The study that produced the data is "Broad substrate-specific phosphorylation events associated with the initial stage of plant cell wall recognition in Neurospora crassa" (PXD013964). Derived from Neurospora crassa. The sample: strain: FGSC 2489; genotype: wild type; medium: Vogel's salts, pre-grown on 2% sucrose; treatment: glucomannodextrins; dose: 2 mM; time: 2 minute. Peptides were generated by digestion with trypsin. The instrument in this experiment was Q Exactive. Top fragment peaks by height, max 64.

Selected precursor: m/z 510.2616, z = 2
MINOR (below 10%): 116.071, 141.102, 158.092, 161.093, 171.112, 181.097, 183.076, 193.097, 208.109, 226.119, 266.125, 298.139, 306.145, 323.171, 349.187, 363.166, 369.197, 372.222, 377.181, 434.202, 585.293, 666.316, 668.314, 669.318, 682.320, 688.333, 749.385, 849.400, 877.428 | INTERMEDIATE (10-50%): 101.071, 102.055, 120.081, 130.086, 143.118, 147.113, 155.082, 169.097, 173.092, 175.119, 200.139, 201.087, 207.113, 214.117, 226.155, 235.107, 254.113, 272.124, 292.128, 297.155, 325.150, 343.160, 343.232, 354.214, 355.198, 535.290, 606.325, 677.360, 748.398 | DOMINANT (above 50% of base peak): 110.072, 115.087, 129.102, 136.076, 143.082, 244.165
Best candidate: AAEAAAYQPK [0.99]
PTMs: none
Chemical formula: C45H70N12O15
Monoisotopic mass: 1018.5084 Da
Protein match: Plasma membrane ATPase (pma-1, P07038)
Ion assignments: 101.071 is imm Q, 102.055 is imm E, 115.087 is a(2), 129.102 is y(1)-H2O, 130.086 is y(1)-NH3, 136.076 is imm Y, 143.082 is b(2), 147.113 is y(1), 173.092 is int AE-CO, 183.076 is int AE-H2O, 201.087 is int AE, 207.113 is int AY-CO, 214.117 is int AAA, 226.119 is int QP, 226.155 is y(2)-H2O, 235.107 is int AY, 244.165 is y(2), 254.113 is b(3)-H2O, 272.124 is b(3), 292.128 is int YQ, 306.145 is int AAY, 325.150 is b(4)-H2O, 343.160 is b(4), 354.214 is y(3)-H2O, 355.198 is y(3)-NH3, 363.166 is int AYQ, 372.222 is y(3), 377.181 is int AAAY, 434.202 is int AAYQ, 535.290 is y(4), 606.325 is y(5), 677.360 is y(6), 748.398 is y(7), 877.428 is y(8)